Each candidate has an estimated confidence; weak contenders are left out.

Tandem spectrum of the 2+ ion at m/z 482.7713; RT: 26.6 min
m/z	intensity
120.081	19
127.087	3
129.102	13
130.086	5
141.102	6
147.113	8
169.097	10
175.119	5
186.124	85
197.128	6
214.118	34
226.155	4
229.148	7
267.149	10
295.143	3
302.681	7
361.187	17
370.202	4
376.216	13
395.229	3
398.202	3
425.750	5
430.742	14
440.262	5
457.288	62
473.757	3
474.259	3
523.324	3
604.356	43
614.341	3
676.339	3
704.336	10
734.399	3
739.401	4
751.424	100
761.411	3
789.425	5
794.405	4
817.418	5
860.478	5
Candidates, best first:
  NVFFPKGR (99%)
Elemental formula: C46H69N13O10
Share of listed intensity explained: 78%
Bond coverage: 5 of 7
Precursor neutral mass: 963.528 Da
Peaks accounted for:
175.119 → y1 +R
457.288 → y4 +PKG
229.148 → y4++
604.356 → y5 +F
302.681 → y5++
751.424 → y6 +F
376.216 → y6++
425.750 → y7++ +V
214.118 → b2 +NV
361.187 → b3 +F
440.262 → y4-NH3
734.399 → y6-NH3
186.124 → a2
474.259 → prec-NH3++
226.155 → internal PK
267.149 → internal FF-CO
295.143 → internal FF
120.081 → Imm-F

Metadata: The sample: run type: standard. How were the ions fragmented? By HCD. No biological sample was used; the peptides were synthesised.